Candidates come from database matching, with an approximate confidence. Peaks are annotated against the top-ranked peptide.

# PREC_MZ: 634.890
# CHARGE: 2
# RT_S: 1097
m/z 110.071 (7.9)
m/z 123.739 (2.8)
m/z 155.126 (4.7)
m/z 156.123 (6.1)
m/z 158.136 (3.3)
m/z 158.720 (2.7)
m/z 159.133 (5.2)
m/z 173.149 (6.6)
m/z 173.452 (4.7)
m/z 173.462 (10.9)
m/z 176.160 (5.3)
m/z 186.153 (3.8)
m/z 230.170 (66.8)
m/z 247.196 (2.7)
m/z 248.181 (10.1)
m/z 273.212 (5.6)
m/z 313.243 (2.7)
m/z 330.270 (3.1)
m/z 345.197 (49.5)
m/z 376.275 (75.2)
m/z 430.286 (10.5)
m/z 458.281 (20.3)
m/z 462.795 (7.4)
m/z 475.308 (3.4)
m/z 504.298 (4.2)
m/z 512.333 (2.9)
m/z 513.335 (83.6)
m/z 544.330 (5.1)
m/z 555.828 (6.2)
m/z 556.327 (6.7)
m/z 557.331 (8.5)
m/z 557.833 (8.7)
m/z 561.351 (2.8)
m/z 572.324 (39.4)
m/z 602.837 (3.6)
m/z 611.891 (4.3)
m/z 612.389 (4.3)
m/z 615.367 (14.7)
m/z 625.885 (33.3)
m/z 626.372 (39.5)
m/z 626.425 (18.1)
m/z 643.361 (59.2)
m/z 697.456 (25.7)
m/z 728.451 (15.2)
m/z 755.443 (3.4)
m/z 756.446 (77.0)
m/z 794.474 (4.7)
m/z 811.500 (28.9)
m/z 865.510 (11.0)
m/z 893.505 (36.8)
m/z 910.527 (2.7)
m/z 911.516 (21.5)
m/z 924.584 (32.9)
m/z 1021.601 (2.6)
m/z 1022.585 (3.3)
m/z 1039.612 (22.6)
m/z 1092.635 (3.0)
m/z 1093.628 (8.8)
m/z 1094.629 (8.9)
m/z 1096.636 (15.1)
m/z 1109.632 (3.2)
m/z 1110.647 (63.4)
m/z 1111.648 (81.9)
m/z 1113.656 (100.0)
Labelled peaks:
imm(H) 110.071
cleaved tag 230.170
b1 345.197
y1 376.275
a2 430.286
b2 458.281
y6++ 462.795
y2 513.335
a3 544.330
b3 572.324
a4 615.367
prec-H2O++ 625.885
prec-NH3++ 626.372
y3 626.425
b4 643.361
y4 697.456
a5 728.451
b5 756.446
y5-NH3 794.474
y5 811.500
a6 865.510
b6 893.505
y6 924.584
Hits: {"(+229.16)-DLNALHK(+229.16)": "99%"}
PTMs: a TMT 6/10/11-plex tag on the N-terminus and a TMT 6/10/11-plex tag on K7 | Formula: C51[13C]8H99N13[15N]2O15 | Calculated mass: 1267.7654 Da | Intensity explained: 62% | Bonds covered: 6 of 6 | Cleavage: one end was not made by the enzyme | Order not fixed by the main ion series: none

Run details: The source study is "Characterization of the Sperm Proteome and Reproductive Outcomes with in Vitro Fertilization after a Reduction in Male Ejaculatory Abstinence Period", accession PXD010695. The sample originates from Homo sapiens. The sample: material: sperm from semen; clinical group: normal. Peptides were produced with trypsin as the protease. For these measurements the instrument was Orbitrap Fusion and fragmentation was done by HCD.